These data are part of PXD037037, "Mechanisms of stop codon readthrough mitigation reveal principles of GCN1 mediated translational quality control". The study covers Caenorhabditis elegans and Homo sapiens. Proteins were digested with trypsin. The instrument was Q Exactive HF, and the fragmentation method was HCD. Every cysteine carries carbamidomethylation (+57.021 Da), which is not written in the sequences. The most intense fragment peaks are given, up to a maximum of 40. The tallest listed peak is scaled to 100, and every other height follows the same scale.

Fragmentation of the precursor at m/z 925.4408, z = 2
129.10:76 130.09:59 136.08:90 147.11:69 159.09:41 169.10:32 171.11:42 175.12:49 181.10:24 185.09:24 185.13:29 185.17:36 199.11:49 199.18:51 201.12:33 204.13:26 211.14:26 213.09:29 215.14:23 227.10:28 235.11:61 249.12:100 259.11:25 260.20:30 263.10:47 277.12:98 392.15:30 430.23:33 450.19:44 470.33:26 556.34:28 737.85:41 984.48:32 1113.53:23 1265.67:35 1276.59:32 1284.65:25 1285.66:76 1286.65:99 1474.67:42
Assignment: EFVPTYESCSTAAFLK
Est. probability: 90%
Modifications: only the fixed ones
Formula: C84H124N18O27S
Theoretical neutral mass: 1848.8604 Da
Precursor mass error: +3.6 ppm
Matched intensity: 38%
Cleavages seen: 7 of 15
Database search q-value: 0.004
Species: Caenorhabditis elegans
Labelled peaks:
129.10 76 y1-18
130.09 59 y1-17
136.08 90 immonium Y
147.11 69 y1
159.09 41 ?
169.10 32 ?
171.11 42 ?
175.12 49 ?
181.10 24 ?
185.09 24 ?
185.13 29 ?
185.17 36 ?
199.11 49 ?
199.18 51 ?
201.12 33 ?
204.13 26 ?
211.14 26 ?
213.09 29 ?
215.14 23 ?
227.10 28 ?
235.11 61 ?
249.12 100 a2
259.11 25 b2-18
260.20 30 y2
263.10 47 ?
277.12 98 b2
392.15 30 ?
430.23 33 ?
450.19 44 ?
470.33 26 ?
556.34 28 ?
737.85 41 y13^2
984.48 32 y9
1113.53 23 y10
1265.67 35 ?
1276.59 32 y11
1284.65 25 ?
1285.66 76 ?
1286.65 99 ?
1474.67 42 ?